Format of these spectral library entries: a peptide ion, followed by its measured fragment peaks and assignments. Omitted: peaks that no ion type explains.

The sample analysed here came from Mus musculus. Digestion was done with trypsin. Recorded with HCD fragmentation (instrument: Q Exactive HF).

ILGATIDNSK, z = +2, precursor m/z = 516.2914
129.103   11 [y1-H2O]
130.087   5 [y1-NH3]
147.113   8 [y1]
171.113   10 [internal LG]
187.145   11 [internal TI-CO]
197.129   4 [internal TI-H2O]
199.181   100 [a2]
212.103   12 [internal GAT-H2O]
215.139   4 [internal TI]
216.135   5 [y2-H2O]
227.176   21 [b2]
230.077   4 [internal DN]
230.114   18 [internal GAT]
234.145   15 [y2]
242.150   5 [internal LGA]
284.197   13 [b3]
330.165   6 [internal TID]
331.161   8 [y3-NH3]
343.198   5 [internal LGAT]
348.188   32 [y3]
446.189   12 [y4-NH3]
463.215   37 [y4]
576.300   16 [y5]
677.348   19 [y6]
748.385   8 [y7]
787.396   9 [y8-H2O]
788.381   7 [y8-NH3]
805.407   69 [y8]
918.491   15 [y9]
Confidence: 99%

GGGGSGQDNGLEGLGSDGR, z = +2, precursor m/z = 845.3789
145.061   8 [internal GS]
175.119   20 [y1]
232.141   100 [y2]
298.114   16 [b5-H2O]
316.126   7 [b5]
347.168   12 [y3]
355.137   7 [b6-H2O]
434.201   15 [y4]
491.222   75 [y5]
604.306   16 [y6]
661.327   91 [y7]
772.363   8 [y8-H2O]
773.362   8 [y8-H2O iso1]
790.370   49 [y8]
903.453   17 [y9]
960.476   40 [y10]
1057.502   7 [y11-NH3]
1074.518   15 [y11]
1189.547   19 [y12]
Confidence: 99%

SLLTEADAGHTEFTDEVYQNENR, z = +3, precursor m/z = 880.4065
110.072   17 [Imm-H]
120.081   8 [Imm-F]
136.076   15 [Imm-Y]
173.129   100 [a2]
175.119   14 [y1]
187.145   10 [internal LT-CO]
195.088   6 [internal GH]
197.129   6 [internal LT-H2O]
201.124   56 [b2]
215.139   10 [internal LT]
217.082   8 [internal TD]
226.082   6 [internal NE-H2O]
231.098   8 [internal TE]
244.092   7 [internal NE]
245.077   6 [internal DE]
289.162   15 [y2]
314.208   9 [b3]
397.245   6 [b4-H2O]
415.256   7 [b4]
418.205   6 [y3]
515.221   6 [y4-NH3]
532.248   19 [y4]
660.305   16 [y5]
823.371   54 [y6]
922.438   14 [y7]
1051.487   17 [y8]
1166.505   13 [y9]
1267.551   13 [y10]
1414.617   7 [y11]
1415.627   7 [y11 iso1]
1644.716   6 [y13]
Confidence: 99%

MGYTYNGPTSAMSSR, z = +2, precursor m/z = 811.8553
136.076   100 [Imm-Y]
175.119   7 [y1]
189.070   7 [b2]
237.123   15 [internal YT-CO]
265.119   6 [internal YT]
304.129   7 [internal GYT-H2O]
322.140   5 [internal GYT]
349.184   5 [y3]
352.133   8 [b3]
435.170   7 [b4-H2O]
638.296   6 [y6]
836.395   15 [y8]
893.414   29 [y9]
1007.459   22 [y10]
1170.525   12 [y11]
1271.566   6 [y12]
Confidence: 99%